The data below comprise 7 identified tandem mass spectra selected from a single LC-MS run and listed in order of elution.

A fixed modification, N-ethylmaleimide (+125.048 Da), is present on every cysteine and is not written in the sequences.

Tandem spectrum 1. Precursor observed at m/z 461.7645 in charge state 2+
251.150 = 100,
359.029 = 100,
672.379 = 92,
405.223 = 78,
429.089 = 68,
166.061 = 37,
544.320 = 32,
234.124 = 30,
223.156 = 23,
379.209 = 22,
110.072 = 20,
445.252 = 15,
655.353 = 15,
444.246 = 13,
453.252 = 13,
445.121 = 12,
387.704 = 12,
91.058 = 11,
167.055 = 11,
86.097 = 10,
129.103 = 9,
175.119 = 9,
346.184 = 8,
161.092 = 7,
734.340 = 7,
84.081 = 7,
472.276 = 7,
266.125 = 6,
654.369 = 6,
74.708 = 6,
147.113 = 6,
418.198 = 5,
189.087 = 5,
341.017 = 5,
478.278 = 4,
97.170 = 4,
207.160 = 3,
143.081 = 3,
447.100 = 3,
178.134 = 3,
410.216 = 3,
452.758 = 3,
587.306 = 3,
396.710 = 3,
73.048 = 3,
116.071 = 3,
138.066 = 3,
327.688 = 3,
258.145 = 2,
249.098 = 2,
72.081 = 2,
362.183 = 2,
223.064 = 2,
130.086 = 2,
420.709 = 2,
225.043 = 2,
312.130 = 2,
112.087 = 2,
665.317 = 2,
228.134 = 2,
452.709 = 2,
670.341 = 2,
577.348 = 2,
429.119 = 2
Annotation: 175.119 is y1, 346.184 is y3, 445.252 is y4, 544.320 is y5, 672.379 is y6, 405.223 is y7²⁺, 251.150 is b2, 379.209 is b3, 478.278 is b4, 577.348 is b5, 655.353 is y6-NH3, 396.710 is y7-NH3²⁺, 362.183 is b3-NH3, 223.156 is a2, 452.758 is precursor-H2O²⁺, 453.252 is precursor-NH3²⁺, 228.134 is internal QV, 266.125 is internal HQ, 72.081 is Imm-V, 86.097 is Imm-L/I, 110.072 is Imm-H, 112.087 is Imm-R-NH3
Interpretation: LHQVVGNR
Certainty: confident, 99%
Runners-up: none

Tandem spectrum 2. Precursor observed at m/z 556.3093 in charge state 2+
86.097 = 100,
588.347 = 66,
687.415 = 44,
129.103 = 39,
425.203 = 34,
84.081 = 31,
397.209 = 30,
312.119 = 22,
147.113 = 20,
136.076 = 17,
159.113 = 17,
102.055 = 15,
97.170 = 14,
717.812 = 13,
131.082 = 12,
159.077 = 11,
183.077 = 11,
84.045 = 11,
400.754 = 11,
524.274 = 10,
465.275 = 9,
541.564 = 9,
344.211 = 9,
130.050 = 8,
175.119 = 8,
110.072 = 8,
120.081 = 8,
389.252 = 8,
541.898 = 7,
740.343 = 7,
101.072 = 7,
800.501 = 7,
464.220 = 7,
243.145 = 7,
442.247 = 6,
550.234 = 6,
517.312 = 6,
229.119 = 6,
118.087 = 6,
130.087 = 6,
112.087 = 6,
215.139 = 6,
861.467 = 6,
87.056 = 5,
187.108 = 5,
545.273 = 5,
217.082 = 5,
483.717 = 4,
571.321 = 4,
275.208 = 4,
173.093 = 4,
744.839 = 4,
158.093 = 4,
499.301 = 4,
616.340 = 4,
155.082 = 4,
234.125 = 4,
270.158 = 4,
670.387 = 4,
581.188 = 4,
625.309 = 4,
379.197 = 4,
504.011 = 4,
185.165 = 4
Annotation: 147.113 is y1, 275.208 is y2, 389.252 is y3, 517.312 is y4, 588.347 is y5, 687.415 is y6, 344.211 is y6²⁺, 800.501 is y7, 400.754 is y7²⁺, 465.275 is y8²⁺, 183.077 is b2, 312.119 is b3, 425.203 is b4, 524.274 is b5, 129.103 is y1-H2O, 130.087 is y1-NH3, 499.301 is y4-H2O, 571.321 is y5-NH3, 670.387 is y6-NH3, 84.045 is a1, 155.082 is a2, 397.209 is a4, 243.145 is internal NK, 84.081 is Imm-K-NH3, 86.097 is Imm-L/I, 87.056 is Imm-N, 101.072 is Imm-Q, 102.055 is Imm-E
Interpretation: (pyro)-QAEIVAQNKK
Certainty: confident, 99%
Runners-up: none

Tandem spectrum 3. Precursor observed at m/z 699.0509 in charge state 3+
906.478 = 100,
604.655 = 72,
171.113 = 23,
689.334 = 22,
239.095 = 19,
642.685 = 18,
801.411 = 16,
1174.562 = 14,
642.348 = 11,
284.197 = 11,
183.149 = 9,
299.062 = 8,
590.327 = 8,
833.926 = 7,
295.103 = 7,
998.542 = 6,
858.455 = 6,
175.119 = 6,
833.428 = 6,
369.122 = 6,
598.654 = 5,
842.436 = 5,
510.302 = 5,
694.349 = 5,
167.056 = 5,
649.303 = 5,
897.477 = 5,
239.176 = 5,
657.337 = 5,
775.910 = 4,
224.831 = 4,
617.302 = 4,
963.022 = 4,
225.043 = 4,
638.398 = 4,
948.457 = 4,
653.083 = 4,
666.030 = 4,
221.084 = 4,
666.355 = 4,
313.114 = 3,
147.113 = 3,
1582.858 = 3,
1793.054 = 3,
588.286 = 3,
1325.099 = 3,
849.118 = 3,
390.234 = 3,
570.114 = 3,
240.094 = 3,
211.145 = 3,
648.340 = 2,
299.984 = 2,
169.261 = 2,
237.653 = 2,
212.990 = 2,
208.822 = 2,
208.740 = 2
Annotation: 147.113 is y1, 390.234 is y3, 948.457 is y9, 1174.562 is y11, 801.411 is y15²⁺, 906.478 is y17²⁺, 604.655 is y17³⁺, 963.022 is y18²⁺, 642.348 is y18³⁺, 998.542 is y19²⁺, 666.030 is y19³⁺, 171.113 is b2, 284.197 is b3, 897.477 is y17-H2O²⁺, 510.302 is internal PIGNK, 638.398 is internal PIGNKK, 642.685 is y18³⁺+i
Interpretation: VAIPIGNKKPEAAAESEKDK
Certainty: fairly confident, 90%
Runners-up: none

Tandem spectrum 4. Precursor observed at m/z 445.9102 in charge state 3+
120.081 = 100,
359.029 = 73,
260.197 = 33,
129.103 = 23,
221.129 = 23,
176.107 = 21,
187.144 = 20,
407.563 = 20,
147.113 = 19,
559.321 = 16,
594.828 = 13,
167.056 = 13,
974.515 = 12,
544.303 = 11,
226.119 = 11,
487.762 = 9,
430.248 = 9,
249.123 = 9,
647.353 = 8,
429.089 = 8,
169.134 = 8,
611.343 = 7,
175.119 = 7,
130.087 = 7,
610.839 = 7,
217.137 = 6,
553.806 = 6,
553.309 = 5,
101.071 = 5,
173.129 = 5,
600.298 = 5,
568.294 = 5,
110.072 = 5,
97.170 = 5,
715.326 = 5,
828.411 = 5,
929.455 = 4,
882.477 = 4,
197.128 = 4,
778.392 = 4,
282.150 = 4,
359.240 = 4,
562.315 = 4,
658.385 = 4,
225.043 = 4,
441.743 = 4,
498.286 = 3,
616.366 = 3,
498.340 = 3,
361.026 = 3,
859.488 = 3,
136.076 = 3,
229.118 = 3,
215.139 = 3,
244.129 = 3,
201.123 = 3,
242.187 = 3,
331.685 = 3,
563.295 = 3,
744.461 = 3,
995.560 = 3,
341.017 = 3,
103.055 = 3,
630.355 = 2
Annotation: 147.113 is y1, 260.197 is y2, 616.366 is y5, 744.461 is y6, 859.488 is y7, 430.248 is y7²⁺, 974.515 is y8, 487.762 is y8²⁺, 544.303 is y9²⁺, 594.828 is y10²⁺, 249.123 is b2, 129.103 is y1-H2O, 130.087 is y1-NH3, 242.187 is y2-H2O, 221.129 is a2, 101.071 is Imm-Q, 120.081 is Imm-F
Interpretation: FTIDDKQLDLK
Certainty: confident, 99%
Runners-up: none

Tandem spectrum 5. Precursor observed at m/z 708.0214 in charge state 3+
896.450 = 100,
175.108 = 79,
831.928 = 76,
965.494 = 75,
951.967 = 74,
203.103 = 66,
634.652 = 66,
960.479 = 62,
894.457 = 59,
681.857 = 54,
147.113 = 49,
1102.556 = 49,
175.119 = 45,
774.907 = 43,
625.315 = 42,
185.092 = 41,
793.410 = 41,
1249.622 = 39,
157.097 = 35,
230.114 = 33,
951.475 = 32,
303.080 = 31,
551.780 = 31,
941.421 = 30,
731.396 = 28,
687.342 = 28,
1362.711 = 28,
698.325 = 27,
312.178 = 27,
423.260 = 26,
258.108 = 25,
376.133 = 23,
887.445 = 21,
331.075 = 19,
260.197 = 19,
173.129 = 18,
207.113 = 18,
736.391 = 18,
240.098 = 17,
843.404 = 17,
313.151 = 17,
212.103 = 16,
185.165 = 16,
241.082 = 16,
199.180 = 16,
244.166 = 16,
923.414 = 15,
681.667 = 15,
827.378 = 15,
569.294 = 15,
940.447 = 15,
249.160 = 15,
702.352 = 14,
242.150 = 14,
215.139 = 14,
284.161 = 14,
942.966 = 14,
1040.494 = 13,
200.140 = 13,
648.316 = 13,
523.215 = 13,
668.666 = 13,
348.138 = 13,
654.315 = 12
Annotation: 147.113 is y1, 260.197 is y2, 423.260 is y3, 736.391 is y6, 793.410 is y7, 894.457 is y8, 965.494 is y9, 1102.556 is y10, 551.780 is y10²⁺, 1249.622 is y11, 625.315 is y11²⁺, 1362.711 is y12, 681.857 is y12²⁺, 731.396 is y13²⁺, 774.907 is y14²⁺, 831.928 is y15²⁺, 896.450 is y16²⁺, 960.479 is y17²⁺, 203.103 is b2, 887.445 is y16-H2O²⁺, 951.475 is y17-H2O²⁺, 951.967 is y17-NH3²⁺, 185.092 is b2-H2O, 313.151 is b3-H2O, 923.414 is b17-NH3²⁺, 175.108 is a2, 212.103 is internal TQ-H2O, 230.114 is internal TQ, 240.098 is internal QE-H2O, 258.108 is internal QE
Interpretation: TTQENSVIFHATGPTDYIK
Certainty: confident, 99%
Runners-up: none

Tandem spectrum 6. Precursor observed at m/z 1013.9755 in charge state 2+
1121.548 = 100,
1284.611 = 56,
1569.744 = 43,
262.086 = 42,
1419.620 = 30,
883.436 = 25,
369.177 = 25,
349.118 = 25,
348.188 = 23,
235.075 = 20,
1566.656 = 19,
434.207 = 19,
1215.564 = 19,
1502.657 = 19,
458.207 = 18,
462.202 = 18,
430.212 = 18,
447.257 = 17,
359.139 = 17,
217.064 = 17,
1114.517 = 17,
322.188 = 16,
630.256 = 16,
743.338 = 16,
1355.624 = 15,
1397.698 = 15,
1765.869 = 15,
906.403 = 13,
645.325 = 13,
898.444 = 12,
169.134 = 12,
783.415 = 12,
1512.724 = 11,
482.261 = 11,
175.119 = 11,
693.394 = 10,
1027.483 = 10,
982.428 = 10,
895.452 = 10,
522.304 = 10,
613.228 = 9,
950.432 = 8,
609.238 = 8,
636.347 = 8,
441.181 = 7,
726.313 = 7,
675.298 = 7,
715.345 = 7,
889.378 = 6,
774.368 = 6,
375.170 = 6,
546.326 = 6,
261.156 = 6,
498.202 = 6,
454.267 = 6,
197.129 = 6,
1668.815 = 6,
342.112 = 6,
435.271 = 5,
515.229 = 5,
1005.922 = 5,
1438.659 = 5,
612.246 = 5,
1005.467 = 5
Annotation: 261.156 is y2, 348.188 is y3, 447.257 is y4, 546.326 is y5, 693.394 is y6, 895.452 is y8, 1121.548 is y10, 1284.611 is y11, 1397.698 is y12, 1512.724 is y13, 1569.744 is y14, 1668.815 is y15, 1765.869 is y16, 883.436 is y16²⁺, 262.086 is b2, 359.139 is b3, 458.207 is b4, 515.229 is b5, 630.256 is b6, 743.338 is b7, 906.403 is b8, 342.112 is b3-NH3, 441.181 is b4-NH3, 498.202 is b5-NH3, 612.246 is b6-H2O, 613.228 is b6-NH3, 726.313 is b7-NH3, 889.378 is b8-NH3, 430.212 is a4, 715.345 is a7, 1005.467 is precursor-NH3²⁺, 169.134 is internal PV-CO, 197.129 is internal PV, 369.177 is internal PVGD, 482.261 is internal PVGDI, 645.325 is internal PVGDIY, 675.298 is internal PESDFV
Interpretation: M(ox)NPVGDIYPESDFVVSNK
Certainty: confident, 99%
Runners-up: none

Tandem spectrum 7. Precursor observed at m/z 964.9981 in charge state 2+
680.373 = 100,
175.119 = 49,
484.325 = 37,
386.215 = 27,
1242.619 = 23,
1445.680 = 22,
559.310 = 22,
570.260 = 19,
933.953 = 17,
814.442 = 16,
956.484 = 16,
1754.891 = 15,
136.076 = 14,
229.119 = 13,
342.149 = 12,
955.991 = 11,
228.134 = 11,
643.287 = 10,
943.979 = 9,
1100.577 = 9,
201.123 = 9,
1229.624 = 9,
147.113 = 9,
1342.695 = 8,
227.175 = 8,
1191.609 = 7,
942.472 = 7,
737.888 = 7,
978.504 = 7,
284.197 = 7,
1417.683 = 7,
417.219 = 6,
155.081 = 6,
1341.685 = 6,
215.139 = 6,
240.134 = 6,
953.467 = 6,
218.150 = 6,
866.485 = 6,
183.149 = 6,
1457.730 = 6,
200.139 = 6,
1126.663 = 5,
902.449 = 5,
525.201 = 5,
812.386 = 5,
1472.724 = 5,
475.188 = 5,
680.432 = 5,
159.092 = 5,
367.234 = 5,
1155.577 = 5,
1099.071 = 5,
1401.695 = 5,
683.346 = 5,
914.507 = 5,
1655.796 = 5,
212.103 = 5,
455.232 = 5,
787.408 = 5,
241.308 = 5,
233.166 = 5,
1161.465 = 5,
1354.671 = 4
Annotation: 175.119 is y1, 484.325 is y4, 559.310 is y9²⁺, 680.373 is y11²⁺, 737.888 is y12²⁺, 342.149 is b2, 455.232 is b3, 570.260 is b4, 683.346 is b5, 812.386 is b6, 1445.680 is b11, 1754.891 is b14, 866.485 is y7-NH3, 1100.577 is y9-NH3, 1229.624 is y10-NH3, 1457.730 is y12-NH3, 1417.683 is a11, 955.991 is precursor-H2O²⁺, 956.484 is precursor-NH3²⁺, 201.123 is internal LD-CO, 227.175 is internal LL, 229.119 is internal LD, 136.076 is Imm-Y
Interpretation: CLLDIEYANREPLVR
Certainty: confident, 99%
Runners-up: none

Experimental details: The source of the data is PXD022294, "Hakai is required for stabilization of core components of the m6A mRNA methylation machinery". The sample comes from Drosophila melanogaster. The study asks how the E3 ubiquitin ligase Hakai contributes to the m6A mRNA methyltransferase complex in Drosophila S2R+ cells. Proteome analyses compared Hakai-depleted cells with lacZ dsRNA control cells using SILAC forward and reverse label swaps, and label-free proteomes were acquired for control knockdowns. For digestion, trypsin was used. Fragmentation by HCD; spectra measured on Q Exactive Plus.